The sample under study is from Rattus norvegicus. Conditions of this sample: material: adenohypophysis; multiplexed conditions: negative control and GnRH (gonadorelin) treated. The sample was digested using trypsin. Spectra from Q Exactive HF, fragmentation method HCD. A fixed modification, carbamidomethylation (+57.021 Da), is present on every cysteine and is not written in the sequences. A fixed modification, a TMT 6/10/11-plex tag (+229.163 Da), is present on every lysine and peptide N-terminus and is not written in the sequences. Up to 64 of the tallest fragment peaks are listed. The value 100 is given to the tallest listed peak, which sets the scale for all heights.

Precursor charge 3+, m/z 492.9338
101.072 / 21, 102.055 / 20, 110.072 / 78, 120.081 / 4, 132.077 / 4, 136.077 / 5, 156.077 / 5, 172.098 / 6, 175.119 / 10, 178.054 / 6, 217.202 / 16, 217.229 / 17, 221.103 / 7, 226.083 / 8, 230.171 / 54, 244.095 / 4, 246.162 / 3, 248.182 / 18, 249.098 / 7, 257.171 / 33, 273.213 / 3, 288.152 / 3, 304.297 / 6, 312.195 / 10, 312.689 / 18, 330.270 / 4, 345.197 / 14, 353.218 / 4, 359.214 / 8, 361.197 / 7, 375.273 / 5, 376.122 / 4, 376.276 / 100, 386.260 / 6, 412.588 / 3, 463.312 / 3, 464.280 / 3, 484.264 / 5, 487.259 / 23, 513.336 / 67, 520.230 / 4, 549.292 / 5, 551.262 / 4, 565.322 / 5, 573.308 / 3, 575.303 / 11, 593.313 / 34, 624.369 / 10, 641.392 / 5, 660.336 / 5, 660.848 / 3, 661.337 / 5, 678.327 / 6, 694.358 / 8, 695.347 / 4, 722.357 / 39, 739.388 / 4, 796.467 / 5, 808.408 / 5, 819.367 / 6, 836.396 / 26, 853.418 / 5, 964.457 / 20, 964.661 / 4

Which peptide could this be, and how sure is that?
#1 DFTENQHK (prob. 0.99)

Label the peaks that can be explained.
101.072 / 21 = imm. Q, 102.055 / 20 = imm. E, 110.072 / 78 = imm. H, 120.081 / 4 = imm. F, 132.077 / 4 = n/a, 136.077 / 5 = n/a, 156.077 / 5 = n/a, 172.098 / 6 = n/a, 175.119 / 10 = n/a, 178.054 / 6 = n/a, 217.202 / 16 = n/a, 217.229 / 17 = n/a, 221.103 / 7 = n/a, 226.083 / 8 = n/a, 230.171 / 54 = cleaved tag, 244.095 / 4 = n/a, 246.162 / 3 = n/a, 248.182 / 18 = n/a, 249.098 / 7 = n/a, 257.171 / 33 = y2++, 273.213 / 3 = n/a, 288.152 / 3 = n/a, 304.297 / 6 = n/a, 312.195 / 10 = n/a, 312.689 / 18 = y3-NH3++, 330.270 / 4 = n/a, 345.197 / 14 = b1+, 353.218 / 4 = n/a, 359.214 / 8 = n/a, 361.197 / 7 = n/a, 375.273 / 5 = n/a, 376.122 / 4 = n/a, 376.276 / 100 = y1+, 386.260 / 6 = n/a, 412.588 / 3 = n/a, 463.312 / 3 = n/a, 464.280 / 3 = n/a, 484.264 / 5 = y6-H2O++, 487.259 / 23 = precursor-NH3+++, 513.336 / 67 = y2+, 520.230 / 4 = n/a, 549.292 / 5 = n/a, 551.262 / 4 = b7++, 565.322 / 5 = a3+, 573.308 / 3 = n/a, 575.303 / 11 = b3-H2O+, 593.313 / 34 = b3+, 624.369 / 10 = y3-NH3+, 641.392 / 5 = y3+, 660.336 / 5 = n/a, 660.848 / 3 = n/a, 661.337 / 5 = n/a, 678.327 / 6 = n/a, 694.358 / 8 = a4+, 695.347 / 4 = n/a, 722.357 / 39 = b4+, 739.388 / 4 = n/a, 796.467 / 5 = n/a, 808.408 / 5 = a5+, 819.367 / 6 = b5-NH3+, 836.396 / 26 = b5+, 853.418 / 5 = n/a, 964.457 / 20 = b6+, 964.661 / 4 = n/a

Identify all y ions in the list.
y1, y2 and y3.